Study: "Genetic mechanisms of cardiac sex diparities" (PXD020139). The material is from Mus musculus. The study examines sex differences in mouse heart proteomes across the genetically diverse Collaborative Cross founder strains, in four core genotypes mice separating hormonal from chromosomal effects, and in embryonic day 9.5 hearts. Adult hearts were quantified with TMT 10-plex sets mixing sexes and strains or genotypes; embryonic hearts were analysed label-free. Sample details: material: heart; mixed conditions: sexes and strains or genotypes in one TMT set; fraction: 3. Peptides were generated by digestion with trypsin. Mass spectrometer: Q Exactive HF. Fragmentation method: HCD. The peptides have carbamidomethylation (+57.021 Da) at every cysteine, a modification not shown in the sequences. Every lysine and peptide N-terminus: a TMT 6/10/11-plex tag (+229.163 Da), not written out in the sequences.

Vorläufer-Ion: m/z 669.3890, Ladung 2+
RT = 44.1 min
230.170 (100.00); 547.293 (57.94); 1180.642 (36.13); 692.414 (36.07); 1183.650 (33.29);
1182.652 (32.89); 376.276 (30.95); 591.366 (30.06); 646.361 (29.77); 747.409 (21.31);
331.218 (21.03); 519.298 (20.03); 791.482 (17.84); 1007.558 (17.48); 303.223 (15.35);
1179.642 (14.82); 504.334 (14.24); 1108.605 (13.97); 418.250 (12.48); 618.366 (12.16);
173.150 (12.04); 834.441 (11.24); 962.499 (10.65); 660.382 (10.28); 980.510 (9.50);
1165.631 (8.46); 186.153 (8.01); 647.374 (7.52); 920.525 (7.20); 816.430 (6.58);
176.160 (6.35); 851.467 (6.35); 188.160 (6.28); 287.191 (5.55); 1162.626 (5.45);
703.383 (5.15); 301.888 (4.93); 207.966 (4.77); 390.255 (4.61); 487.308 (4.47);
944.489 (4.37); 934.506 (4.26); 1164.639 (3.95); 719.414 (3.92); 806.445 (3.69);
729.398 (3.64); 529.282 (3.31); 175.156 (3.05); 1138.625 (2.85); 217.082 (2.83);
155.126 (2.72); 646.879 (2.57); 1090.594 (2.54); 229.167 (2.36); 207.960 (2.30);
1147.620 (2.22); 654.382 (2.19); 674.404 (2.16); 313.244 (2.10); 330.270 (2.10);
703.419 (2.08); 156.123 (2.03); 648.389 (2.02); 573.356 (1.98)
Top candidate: TSEVTSQK
Estimated probability: 0.99
Modifications: only the fixed ones
Chemical formula: C51[13C]8H102N12[15N]2O20
Theoretical neutral mass: 1336.7604 Da
Mass error: +2.3 ppm
Share of listed intensity explained: 67%
Backbone bonds with an ion: 7 of 7
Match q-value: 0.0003
Neutral mass: 1336.763 Da
Peaks accounted for:
* 217.08 = internal SE
* 230.17 = cleaved tag
* 303.22 = a1
* 331.22 = b1
* 376.28 = y1
* 390.26 = a2
* 418.25 = b2
* 487.31 = y2-NH3
* 504.33 = y2
* 519.30 = a3
* 529.28 = b3-H2O
* 547.29 = b3
* 573.36 = y3-H2O
* 591.37 = y3
* 618.37 = a4
* 646.36 = b4
* 660.38 = parent-H2O²⁺
* 674.40 = y4-H2O
* 692.41 = y4
* 719.41 = a5
* 729.40 = b5-H2O
* 747.41 = b5
* 791.48 = y5
* 806.45 = a6
* 816.43 = b6-H2O
* 834.44 = b6
* 920.53 = y6
* 934.51 = a7
* 944.49 = b7-H2O
* 962.50 = b7
* 1007.56 = y7